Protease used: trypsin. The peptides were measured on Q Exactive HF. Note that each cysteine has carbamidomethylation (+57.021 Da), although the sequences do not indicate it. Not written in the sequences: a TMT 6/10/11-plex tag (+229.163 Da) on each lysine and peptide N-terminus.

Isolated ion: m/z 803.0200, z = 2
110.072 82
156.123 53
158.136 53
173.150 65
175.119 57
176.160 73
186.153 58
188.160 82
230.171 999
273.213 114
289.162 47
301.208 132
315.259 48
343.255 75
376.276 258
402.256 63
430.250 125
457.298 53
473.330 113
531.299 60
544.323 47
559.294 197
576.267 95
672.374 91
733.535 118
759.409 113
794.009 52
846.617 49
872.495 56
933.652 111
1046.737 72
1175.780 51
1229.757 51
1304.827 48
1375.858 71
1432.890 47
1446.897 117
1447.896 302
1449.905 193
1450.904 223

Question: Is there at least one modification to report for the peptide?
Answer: No, there is none to report.

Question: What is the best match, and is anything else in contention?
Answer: AEELSLKK [99%]

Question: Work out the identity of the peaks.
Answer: cleaved tag at 230.171, a1 at 273.213, b1 at 301.208, y1 at 376.276, a2 at 402.256, b2 at 430.250, a3 at 531.299, b3 at 559.294, b4 at 672.374, y2 at 733.535, b5 at 759.409, parent-H2O²⁺ at 794.009, y3 at 846.617, b6 at 872.495, y4 at 933.652, y5 at 1046.737, y6 at 1175.780, b7 at 1229.757, y7 at 1304.827

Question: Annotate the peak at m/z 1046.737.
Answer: Peak at m/z 1046.737, assigned y5: the last 5 residues (LSLKK), charge 1+.

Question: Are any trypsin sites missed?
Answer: Missed after K7; count 1.

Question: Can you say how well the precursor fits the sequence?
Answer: Taking 803.0131 as the calculated m/z, the error equals +8.5 ppm.

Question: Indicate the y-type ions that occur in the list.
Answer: y1, y2, y3, y4, y5, y6 and y7.